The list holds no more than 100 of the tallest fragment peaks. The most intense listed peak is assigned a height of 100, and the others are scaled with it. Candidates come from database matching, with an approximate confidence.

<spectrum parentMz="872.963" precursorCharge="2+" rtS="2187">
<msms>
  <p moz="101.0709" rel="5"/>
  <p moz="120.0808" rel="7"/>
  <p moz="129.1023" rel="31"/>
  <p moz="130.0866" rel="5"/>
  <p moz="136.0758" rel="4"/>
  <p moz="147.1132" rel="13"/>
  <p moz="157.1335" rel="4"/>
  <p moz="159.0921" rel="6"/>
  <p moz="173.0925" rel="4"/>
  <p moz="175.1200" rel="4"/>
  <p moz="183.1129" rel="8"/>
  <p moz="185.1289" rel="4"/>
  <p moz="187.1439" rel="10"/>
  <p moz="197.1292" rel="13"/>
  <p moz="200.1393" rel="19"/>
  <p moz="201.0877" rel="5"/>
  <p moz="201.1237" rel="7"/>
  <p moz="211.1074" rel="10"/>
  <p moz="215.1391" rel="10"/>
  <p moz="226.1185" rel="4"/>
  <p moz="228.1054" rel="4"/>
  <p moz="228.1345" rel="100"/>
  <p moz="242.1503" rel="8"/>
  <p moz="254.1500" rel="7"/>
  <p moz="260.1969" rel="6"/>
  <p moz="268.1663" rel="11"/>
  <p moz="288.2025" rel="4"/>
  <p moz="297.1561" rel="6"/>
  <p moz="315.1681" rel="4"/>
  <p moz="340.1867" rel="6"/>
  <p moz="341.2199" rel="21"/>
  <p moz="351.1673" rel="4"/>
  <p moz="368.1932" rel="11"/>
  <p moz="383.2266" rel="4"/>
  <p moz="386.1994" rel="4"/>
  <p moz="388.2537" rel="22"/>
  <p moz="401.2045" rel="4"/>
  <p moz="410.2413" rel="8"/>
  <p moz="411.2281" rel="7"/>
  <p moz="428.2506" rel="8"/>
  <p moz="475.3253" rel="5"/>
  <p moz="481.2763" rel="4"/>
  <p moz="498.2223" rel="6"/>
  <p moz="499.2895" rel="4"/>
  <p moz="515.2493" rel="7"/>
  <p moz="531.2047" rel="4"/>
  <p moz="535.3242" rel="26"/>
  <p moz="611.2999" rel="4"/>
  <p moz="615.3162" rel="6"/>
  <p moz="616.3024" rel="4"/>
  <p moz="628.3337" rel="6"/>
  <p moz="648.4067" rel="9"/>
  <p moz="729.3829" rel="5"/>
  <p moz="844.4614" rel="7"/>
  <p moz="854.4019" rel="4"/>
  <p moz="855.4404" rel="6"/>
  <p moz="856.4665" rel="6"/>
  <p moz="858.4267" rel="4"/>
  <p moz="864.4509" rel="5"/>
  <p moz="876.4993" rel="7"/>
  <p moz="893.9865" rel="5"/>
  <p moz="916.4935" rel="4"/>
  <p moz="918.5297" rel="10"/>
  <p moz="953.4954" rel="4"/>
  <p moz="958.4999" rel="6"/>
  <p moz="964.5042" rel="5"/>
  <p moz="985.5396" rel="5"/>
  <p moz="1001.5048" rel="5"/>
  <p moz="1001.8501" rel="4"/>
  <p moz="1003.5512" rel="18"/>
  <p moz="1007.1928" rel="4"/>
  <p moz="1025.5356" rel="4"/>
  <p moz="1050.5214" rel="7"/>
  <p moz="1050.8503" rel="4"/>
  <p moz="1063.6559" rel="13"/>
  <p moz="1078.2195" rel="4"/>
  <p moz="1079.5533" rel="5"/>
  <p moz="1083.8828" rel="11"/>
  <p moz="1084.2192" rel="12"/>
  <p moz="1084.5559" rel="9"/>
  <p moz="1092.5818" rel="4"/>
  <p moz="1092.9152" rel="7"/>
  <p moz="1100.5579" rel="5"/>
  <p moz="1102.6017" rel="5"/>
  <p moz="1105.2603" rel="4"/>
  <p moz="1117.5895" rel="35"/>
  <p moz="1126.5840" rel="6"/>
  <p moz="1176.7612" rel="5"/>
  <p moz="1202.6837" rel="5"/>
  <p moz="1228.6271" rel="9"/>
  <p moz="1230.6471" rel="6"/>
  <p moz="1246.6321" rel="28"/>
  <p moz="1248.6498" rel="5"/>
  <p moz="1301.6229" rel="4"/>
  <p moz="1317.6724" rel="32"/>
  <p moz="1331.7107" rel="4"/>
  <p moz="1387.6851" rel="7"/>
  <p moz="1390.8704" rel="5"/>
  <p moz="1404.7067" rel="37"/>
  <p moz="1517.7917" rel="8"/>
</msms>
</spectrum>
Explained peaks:
  147.11 y1 +K
  260.20 y2 +I
  388.25 y4 +GA
  535.32 y5 +F
  648.41 y6 +I
  1003.55 y9 +EPE
  1117.59 y10 +N
  1246.63 y11 +E
  1317.67 y12 +A
  1404.71 y13 +S
  1517.79 y14 +L
  228.13 b2 +IN
  341.22 b3 +L
  428.25 b4 +S
  499.29 b5 +A
  628.33 b6 +E
  129.10 y1-H2O
  130.09 y1-NH3
  985.54 y9-H2O
  1100.56 y10-NH3
  1228.63 y11-H2O
  1387.69 y13-NH3
  211.11 b2-NH3
  410.24 b4-H2O
  411.23 b4-NH3
  481.28 b5-H2O
  611.30 b6-NH3
  854.40 b8-NH3
  200.14 a2
  864.45 p-NH3++
  157.13 internal AI-CO
  173.09 internal AE-CO
  183.11 internal LS-H2O
  185.13 internal AI
  201.09 internal AE
  201.12 internal LS
  242.15 internal GAI
  297.16 internal NLS-H2O
  315.17 internal NLS
  340.19 internal PEI
  401.20 internal LSAE
  615.32 internal PEIFGA
  120.08 imm F
Possible identities:
1. INLSAENEPEIFGAIK (firm, 99%)
Termini: one end was not made by the enzyme

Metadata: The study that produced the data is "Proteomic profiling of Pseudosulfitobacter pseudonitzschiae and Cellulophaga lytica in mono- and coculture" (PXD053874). The study's record names Cellulophaga lytica and Pseudosulfitobacter pseudonitzschiae. Conditions of this sample: material: cells from agar colonies; medium: RMAR agar (1.2% agar). The proteins were cleaved with trypsin. The spectra come from Orbitrap Exploris 480, and fragmentation was by HCD.